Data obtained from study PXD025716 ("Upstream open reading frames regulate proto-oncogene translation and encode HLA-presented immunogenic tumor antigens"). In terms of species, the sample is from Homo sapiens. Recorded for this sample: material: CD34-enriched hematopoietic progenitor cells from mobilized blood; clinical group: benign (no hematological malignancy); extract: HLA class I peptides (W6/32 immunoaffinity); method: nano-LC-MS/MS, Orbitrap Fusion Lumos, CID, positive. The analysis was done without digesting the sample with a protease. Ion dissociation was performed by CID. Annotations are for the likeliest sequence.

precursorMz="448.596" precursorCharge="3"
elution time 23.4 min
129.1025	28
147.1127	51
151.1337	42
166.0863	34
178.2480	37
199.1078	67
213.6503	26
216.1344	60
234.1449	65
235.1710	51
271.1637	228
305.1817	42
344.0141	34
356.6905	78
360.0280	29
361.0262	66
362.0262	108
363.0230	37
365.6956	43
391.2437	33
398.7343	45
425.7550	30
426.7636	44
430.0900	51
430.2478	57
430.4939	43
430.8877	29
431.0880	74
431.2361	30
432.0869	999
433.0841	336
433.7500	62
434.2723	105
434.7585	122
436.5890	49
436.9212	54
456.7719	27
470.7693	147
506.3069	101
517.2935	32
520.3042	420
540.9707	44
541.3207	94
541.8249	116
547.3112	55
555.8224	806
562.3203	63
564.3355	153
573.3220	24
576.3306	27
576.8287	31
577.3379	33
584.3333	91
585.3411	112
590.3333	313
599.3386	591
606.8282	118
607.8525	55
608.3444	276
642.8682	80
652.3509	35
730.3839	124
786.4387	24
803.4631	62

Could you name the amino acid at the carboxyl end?
Lysine [K].

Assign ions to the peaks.
147.1127 [y1 +K], 234.1449 [y2 +S], 305.1817 [y3 +A], 562.3203 [y6 +SAV], 803.4631 [y8 +QL], 213.6503 [b3++ +RIR], 541.3207 [b4 +D], 271.1637 [b4++], 470.7693 [b8++], 520.3042 [b9++ +V], 555.8224 [b10++ +A], 599.3386 [b11++ +S], 129.1025 [y1-H2O], 216.1344 [y2-H2O], 786.4387 [y8-NH3], 585.3411 [y11-H2O++], 652.3509 [b5-NH3], 547.3112 [b10-NH3++], 590.3333 [b11-H2O++]

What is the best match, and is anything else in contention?
  RIRDQLSAVASK: very high

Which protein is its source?
COMM domain-containing protein 9 (COMMD9, Q9P000), residues 187 to 198.

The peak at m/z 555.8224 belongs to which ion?
m/z 555.8224 is identified as b10++, representing the first 10 residues (RIRDQLSAVA), charge 2+.